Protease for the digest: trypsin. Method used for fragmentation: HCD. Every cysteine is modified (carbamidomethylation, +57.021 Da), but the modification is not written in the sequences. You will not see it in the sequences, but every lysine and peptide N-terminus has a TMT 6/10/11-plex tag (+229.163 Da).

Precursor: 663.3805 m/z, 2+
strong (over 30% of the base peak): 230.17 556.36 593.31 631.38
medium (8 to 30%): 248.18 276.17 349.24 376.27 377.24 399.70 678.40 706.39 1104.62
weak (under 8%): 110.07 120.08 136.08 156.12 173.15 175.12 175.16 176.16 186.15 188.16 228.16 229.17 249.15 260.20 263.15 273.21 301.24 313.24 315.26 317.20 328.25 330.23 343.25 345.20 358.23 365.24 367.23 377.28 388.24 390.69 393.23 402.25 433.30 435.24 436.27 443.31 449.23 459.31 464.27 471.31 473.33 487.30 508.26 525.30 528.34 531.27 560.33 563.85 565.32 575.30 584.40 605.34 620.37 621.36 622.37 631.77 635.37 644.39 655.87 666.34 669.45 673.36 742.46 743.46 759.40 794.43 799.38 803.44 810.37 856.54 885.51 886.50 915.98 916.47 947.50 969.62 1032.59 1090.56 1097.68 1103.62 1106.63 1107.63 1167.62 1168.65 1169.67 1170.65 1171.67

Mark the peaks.
y1 +K (376.27), y3 +PM[Oxidation] (620.37), y4 2+ +I (367.23), b1 +F (377.24), b2 +S (464.27), b3 +E (593.31), b4 +I (706.39), b5 +P (803.44), y2-CH4SO (459.31), y3-CH4SO (556.36), y4-CH4SO (669.45), b3-H2O (575.30), a1 (349.24), a2 (436.27), a3 (565.32), a4 (678.40), precursor-CH4SO 2+ (631.38), immonium F (120.08), whole tag (230.17)

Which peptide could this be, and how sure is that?
FSEIPM[Oxidation]K [98%]